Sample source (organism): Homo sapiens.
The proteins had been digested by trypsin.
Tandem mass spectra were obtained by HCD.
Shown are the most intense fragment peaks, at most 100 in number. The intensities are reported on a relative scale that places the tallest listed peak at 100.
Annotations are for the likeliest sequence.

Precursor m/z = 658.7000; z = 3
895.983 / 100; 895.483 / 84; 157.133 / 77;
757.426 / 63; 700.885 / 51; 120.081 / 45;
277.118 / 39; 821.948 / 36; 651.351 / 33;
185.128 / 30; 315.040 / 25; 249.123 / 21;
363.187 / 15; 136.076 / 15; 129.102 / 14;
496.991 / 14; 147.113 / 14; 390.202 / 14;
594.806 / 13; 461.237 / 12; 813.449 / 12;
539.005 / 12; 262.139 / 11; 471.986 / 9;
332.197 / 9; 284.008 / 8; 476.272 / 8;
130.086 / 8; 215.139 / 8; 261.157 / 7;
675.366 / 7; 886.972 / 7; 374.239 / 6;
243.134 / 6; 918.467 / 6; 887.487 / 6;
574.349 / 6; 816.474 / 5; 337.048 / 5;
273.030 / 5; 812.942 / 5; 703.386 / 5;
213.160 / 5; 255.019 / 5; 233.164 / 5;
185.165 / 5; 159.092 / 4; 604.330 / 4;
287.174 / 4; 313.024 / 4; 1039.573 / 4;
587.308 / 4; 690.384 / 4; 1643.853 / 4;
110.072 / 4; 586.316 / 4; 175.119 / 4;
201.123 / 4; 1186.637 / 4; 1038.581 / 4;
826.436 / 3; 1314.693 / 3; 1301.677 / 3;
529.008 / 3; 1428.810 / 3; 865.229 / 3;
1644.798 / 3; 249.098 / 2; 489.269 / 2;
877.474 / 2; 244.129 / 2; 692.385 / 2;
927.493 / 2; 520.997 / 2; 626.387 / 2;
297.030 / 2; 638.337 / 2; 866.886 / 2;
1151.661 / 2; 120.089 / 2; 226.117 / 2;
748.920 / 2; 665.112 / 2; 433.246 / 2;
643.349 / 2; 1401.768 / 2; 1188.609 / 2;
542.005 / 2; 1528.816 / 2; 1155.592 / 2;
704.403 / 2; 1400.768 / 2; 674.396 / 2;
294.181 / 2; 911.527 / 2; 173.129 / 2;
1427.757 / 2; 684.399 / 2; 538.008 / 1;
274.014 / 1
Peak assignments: 147.113 is y1, 262.139 is y2, 363.187 is y3, 476.272 is y4, 604.330 is y5, 675.366 is y6, 918.467 is y8, 1188.609 is y10, 594.806 is y10^2, 651.351 is y11^2, 1400.768 is y12, 700.885 is y12^2, 757.426 is y13^2, 821.948 is y14^2, 895.483 is y15^2, 185.128 is b2, 332.197 is b3, 461.237 is b4, 129.102 is y1-H2O, 130.086 is y1-NH3, 244.129 is y2-H2O, 586.316 is y5-H2O, 587.308 is y5-NH3, 748.920 is y13-NH3^2, 812.942 is y14-H2O^2, 886.972 is y15-NH3^2, 157.133 is a2, 433.246 is a4, 185.165 is int IV-CO, 213.160 is int IV, 215.139 is int LT, 243.134 is int EI, 249.123 is int FE-CO, 277.118 is int FE, 390.202 is int IFE, 489.269 is int FEIV, 120.081 is immonium F, 159.092 is immonium W, 895.983 is y15^2 13C, 1401.768 is y12 13C
Rank 1: AIFEIVLNRGWAQLTDK
Confidence in the match: 99%
Molecular formula: C91H144N24O25; Calculated mass: 1973.0734 Da; Explained intensity: 75%; Backbone bonds with an ion: 13 of 16; From protein: U5 small nuclear ribonucleoprotein 200 kDa helicase (SNRNP200, O75643); Residues: 1094-1110; Measured neutral mass: 1973.078 Da